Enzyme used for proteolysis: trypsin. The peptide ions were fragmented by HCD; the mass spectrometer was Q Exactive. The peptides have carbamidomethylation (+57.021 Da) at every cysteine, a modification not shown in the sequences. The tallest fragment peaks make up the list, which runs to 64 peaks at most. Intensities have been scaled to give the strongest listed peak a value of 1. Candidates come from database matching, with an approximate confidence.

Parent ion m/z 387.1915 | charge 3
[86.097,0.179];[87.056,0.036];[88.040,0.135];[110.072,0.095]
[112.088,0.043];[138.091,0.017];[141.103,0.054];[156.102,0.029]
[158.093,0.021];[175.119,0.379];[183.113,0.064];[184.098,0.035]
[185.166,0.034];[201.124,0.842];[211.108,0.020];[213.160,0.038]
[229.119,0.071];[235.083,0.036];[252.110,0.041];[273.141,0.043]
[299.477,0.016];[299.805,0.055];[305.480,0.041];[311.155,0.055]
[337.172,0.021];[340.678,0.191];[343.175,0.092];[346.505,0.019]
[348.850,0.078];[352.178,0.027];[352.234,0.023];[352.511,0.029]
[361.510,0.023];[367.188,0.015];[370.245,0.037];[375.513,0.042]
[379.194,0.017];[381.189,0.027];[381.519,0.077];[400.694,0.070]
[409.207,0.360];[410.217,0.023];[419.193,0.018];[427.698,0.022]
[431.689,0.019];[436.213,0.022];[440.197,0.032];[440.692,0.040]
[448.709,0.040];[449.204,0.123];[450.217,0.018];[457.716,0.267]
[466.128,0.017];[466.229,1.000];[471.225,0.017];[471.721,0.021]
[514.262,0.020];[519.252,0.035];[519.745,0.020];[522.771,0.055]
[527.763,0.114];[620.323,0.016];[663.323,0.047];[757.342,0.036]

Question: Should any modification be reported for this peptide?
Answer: No, none to report.

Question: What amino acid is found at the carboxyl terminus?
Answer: Arginine [R].

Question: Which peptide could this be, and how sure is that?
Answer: DLNHGRYER
Confidence: almost certain

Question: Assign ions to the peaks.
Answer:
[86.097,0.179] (imm(L/I));[87.056,0.036] (imm(N));[88.040,0.135] (a1);[110.072,0.095] (imm(H))
[112.088,0.043] (imm(R-NH3));[138.091,0.017] (?);[141.103,0.054] (?);[156.102,0.029] (?)
[158.093,0.021] (y1-NH3);[175.119,0.379] (y1);[183.113,0.064] (?);[184.098,0.035] (?)
[185.166,0.034] (?);[201.124,0.842] (a2);[211.108,0.020] (b2-H2O);[213.160,0.038] (?)
[229.119,0.071] (b2);[235.083,0.036] (?);[252.110,0.041] (int. NH);[273.141,0.043] (y6^3)
[299.477,0.016] (?);[299.805,0.055] (?);[305.480,0.041] (?);[311.155,0.055] (y7^3)
[337.172,0.021] (?);[340.678,0.191] (y5^2);[343.175,0.092] (?);[346.505,0.019] (?)
[348.850,0.078] (y8^3);[352.178,0.027] (?);[352.234,0.023] (?);[352.511,0.029] (?)
[361.510,0.023] (?);[367.188,0.015] (?);[370.245,0.037] (?);[375.513,0.042] (?)
[379.194,0.017] (?);[381.189,0.027] (prec-H2O^3);[381.519,0.077] (prec-NH3^3);[400.694,0.070] (y6-NH3^2)
[409.207,0.360] (y6^2);[410.217,0.023] (?);[419.193,0.018] (?);[427.698,0.022] (?)
[431.689,0.019] (?);[436.213,0.022] (?);[440.197,0.032] (?);[440.692,0.040] (?)
[448.709,0.040] (?);[449.204,0.123] (?);[450.217,0.018] (?);[457.716,0.267] (y7-NH3^2)
[466.128,0.017] (?);[466.229,1.000] (y7^2);[471.225,0.017] (?);[471.721,0.021] (?)
[514.262,0.020] (y8-NH3^2);[519.252,0.035] (?);[519.745,0.020] (?);[522.771,0.055] (y8^2)
[527.763,0.114] (?);[620.323,0.016] (?);[663.323,0.047] (y5-NH3);[757.342,0.036] (?)